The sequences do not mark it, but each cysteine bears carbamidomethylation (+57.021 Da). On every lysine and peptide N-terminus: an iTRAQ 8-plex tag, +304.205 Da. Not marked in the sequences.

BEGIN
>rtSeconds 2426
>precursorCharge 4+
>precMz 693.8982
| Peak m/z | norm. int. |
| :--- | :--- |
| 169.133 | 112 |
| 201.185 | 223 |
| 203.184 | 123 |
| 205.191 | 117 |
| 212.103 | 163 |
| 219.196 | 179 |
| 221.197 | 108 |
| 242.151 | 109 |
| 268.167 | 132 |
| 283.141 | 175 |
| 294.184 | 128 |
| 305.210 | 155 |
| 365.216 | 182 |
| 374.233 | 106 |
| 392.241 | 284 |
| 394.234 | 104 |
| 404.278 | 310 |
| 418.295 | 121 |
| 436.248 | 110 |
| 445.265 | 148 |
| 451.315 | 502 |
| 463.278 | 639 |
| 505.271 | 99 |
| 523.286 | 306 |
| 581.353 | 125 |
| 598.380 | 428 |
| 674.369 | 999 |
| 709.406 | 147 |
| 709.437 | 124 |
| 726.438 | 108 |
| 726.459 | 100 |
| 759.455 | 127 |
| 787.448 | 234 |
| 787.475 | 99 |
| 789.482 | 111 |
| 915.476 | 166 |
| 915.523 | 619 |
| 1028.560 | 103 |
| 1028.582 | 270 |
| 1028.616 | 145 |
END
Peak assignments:
mz,ion
451.315,y1
598.380,y2
726.438,y3
392.241,b1
463.278,b2
674.369,b4
787.448,b5
915.523,b6
1028.582,b7
581.353,y2-17
709.406,y3-17
445.265,b2-18
759.455,a5
212.103,internal-PN
365.216,internal-PPVA
436.248,internal-QLPP
523.286,internal-PPVAAS
305.210,whole tag
First choice: SAPNIQLPPVAASPGQTLQFK [probable]
Modifications: only the fixed ones
Chemical formula: C112[13C]14H206N32[15N]2O35
Calculated monoisotopic mass: 2771.5795 Da
Cleavages seen: 9 of 20
Protein match: Thioredoxin domain-containing protein (NHLRC2, A0ABI7W2P1)
Position in protein: 597-617

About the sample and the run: Species sampled: Felis catus. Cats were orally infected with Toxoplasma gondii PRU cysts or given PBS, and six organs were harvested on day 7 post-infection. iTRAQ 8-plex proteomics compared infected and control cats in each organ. Conditions of this sample: time: 7 days post-infection. Protein cleavage by trypsin. For these measurements the instrument was TripleTOF 5600.